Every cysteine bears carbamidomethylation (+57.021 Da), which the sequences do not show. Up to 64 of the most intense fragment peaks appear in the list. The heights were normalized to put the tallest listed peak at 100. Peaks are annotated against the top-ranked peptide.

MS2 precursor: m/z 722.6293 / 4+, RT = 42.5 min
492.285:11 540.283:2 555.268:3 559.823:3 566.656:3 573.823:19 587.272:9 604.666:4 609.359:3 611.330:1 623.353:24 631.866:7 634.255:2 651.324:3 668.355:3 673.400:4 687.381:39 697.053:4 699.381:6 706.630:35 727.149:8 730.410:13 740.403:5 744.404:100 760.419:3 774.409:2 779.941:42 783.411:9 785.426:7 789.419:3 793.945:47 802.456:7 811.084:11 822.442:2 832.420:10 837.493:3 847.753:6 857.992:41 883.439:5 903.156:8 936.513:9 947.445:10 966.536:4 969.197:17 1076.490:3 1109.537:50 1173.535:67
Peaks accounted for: 492.285 b8 2+, 540.283 y4, 555.268 y9-CH4SO 2+, 573.823 b9 2+, 587.272 y9 2+, 604.666 b15 3+, 611.330 b5-NH3, 623.353 b10 2+, 634.255 PEFME internal, 651.324 y10 2+, 687.381 b11 2+, 706.630 precursor-CH4SO 4+, 740.403 b18 3+, 744.404 b12 2+, 783.411 b19 3+, 785.426 b13-NH3 2+, 793.945 b13 2+, 832.420 b20 3+, 837.493 b7-NH3, 857.992 b14 2+, 883.439 y7-CH4SO, 947.445 y7, 966.536 b8-NH3, 1076.490 y8, 1109.537 y9-CH4SO, 1173.535 y9
ID: SRRDILLEYVQNVKPEFMEM(+15.99)FVK (80%); alternatively SRRDILLEYVQNVKPEFM(+15.99)EMFVK (20%)
Localization is not certain.
Measured neutral mass: 2886.488 Da

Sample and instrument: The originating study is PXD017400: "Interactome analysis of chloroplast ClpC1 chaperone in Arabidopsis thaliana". The origin of the sample is Arabidopsis thaliana. Recorded for this sample: material: rosette leaf, StrepTactin affinity eluate. Protein digestion was performed with trypsin. Spectra were acquired on Q Exactive.